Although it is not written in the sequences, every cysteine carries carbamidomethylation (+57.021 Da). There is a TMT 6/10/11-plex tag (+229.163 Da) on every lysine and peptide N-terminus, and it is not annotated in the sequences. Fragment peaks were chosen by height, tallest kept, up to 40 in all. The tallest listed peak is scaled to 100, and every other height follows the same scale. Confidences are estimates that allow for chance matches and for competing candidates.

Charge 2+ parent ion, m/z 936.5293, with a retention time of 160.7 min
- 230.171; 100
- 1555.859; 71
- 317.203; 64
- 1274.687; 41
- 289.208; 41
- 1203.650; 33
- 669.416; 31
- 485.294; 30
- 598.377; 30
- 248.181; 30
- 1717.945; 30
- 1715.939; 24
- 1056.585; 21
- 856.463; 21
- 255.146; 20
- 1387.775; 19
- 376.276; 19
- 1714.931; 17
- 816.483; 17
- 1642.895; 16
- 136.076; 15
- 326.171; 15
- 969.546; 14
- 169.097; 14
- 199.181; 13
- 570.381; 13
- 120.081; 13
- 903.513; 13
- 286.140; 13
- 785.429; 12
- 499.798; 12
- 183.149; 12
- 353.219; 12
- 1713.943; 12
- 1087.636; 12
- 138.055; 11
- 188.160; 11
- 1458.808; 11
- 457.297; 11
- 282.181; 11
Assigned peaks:
  785.43 y(8)
  856.46 y(9) +A
  969.55 y(10) +L
  1056.59 y(11) +S
  1203.65 y(12) +F
  1274.69 y(13) +A
  1387.78 y(14) +L
  1555.86 y(16) +PA
  317.20 b(1) +S
  485.29 b(3) +PA
  598.38 b(4) +L
  669.42 b(5) +A
  816.48 b(6) +F
  903.51 b(7) +S
  1087.64 b(9) +LA
  1458.81 b(13)
  255.15 y(2)-NH3
  289.21 a(1)
  457.30 a(3)
  570.38 a(4)
  169.10 internal PA
  282.18 internal PAL
  353.22 internal PALA
  120.08 imm(F)
  230.17 whole tag
Peptide candidates:
1) SPALAFSLAATAQAAPR: firm
Formula: C81[13C]4H139N22[15N]O24
Monoisotopic mass: 1871.0468 Da
Precursor mass error: -1.5 ppm
Share of listed intensity explained: 73%
Bonds covered: 9 of 16
Source protein: KH domain-containing RNA-binding protein QKI (QKI, Q96PU8)
Protein positions: 211-227
Protein's organism: Homo sapiens
Stretches of unproven order: P2-A3, A10-Q13, A14-R17

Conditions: The sample was prepared from Homo sapiens. Conditions of this sample: material: lung tissue; clinical group: never-smoker lung adenocarcinoma without EGFR or ALK alteration; extract: tryptic peptides, high-pH reversed-phase fraction, global proteome; fraction: 24. Digestion: trypsin. How were the spectra acquired? On Q Exactive, using HCD.